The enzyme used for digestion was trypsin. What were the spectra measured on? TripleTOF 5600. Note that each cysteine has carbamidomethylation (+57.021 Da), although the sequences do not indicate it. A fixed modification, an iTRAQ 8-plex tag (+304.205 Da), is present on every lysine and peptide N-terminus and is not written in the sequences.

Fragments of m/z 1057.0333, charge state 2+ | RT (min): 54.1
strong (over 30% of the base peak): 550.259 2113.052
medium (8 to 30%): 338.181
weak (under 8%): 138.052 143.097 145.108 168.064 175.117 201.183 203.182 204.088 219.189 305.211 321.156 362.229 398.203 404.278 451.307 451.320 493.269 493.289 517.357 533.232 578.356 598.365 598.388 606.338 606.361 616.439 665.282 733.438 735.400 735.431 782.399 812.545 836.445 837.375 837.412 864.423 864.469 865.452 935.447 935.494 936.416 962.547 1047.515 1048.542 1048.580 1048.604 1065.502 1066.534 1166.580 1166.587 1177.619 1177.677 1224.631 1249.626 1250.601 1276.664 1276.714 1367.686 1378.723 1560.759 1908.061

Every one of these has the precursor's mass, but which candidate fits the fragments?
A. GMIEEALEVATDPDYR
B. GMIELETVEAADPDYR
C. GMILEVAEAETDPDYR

A
The b and y ion matches total 15 for A, 9 for B and 7 for C.

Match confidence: confident
Peak identities:
y1: 175.12
y2: 338.18
y4: 550.26
y5: 665.28
y7: 837.38
y9: 1065.50
y11: 1249.63
b1: 362.23
b2: 493.27
b3: 606.36
b4: 735.40
b6: 935.49
b7: 1048.58
b8: 1177.62
b9: 1276.66
y2-NH3: 321.16
y4-NH3: 533.23
a3: 578.36
precursor: 2113.05
tag ion: 305.21